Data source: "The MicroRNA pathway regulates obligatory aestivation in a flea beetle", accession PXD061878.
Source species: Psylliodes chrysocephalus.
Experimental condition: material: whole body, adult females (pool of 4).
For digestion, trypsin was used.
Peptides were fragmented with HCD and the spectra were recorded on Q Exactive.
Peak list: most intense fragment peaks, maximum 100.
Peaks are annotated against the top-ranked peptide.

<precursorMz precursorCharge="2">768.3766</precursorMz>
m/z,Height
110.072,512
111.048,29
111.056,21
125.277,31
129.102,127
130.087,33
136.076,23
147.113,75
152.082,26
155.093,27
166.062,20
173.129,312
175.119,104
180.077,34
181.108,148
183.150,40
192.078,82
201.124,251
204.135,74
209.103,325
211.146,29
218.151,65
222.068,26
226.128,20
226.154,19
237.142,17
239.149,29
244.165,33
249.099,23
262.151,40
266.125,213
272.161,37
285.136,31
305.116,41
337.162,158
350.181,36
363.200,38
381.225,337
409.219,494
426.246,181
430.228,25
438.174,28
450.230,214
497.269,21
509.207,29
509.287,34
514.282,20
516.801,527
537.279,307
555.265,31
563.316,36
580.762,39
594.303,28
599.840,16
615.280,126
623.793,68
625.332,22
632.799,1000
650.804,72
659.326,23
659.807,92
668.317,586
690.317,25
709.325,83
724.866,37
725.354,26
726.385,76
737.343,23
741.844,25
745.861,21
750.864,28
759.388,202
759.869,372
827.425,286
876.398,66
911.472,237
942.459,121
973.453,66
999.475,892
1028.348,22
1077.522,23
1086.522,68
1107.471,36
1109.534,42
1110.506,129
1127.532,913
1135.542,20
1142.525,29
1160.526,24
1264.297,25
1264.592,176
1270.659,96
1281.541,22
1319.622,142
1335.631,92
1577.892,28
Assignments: y1+ +R 175.119 | y2+ +S 262.151 | y3+ +T 363.200 | y4+ +S 450.230 | y5+ +I 563.316 | y6+ +Y 726.385 | y7+ +T 827.425 | y8+ +D 942.459 | y9+ +G 999.475 | y10+ +Q 1127.532 | y11+ +H 1264.592 | y11++ 632.799 | y12+ +A 1335.631 | y12++ 668.317 | y13++ +I 724.866 | b2+ +SI 201.124 | b3+ +A 272.161 | b4+ +H 409.219 | b5+ +Q 537.279 | b6+ +G 594.303 | b7+ +D 709.325 | b10+ +TYI 1086.522 | y10-H2O+ 1109.534 | y10-NH3+ 1110.506 | y10-H2O++ 555.265 | y11-H2O++ 623.793 | y12-NH3++ 659.807 | a2+ 173.129 | a3+ 244.165 | a4+ 381.225 | a5+ 509.287 | precursor-NH3++ 759.869 | AH-CO internal 181.108 | AH internal 209.103 | HQ internal 266.125 | AHQ internal 337.162 | HQGD internal 438.174 | imm. H 110.072 | imm. Y 136.076
Proposed peptide: SIAHQGDTYISTSR
Confidence: 0.99
Mods: none; Theoretical neutral mass: 1534.7376 Da; Precursor mass error: +0.7 ppm; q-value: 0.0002; Organism: Psylliodes chrysocephalus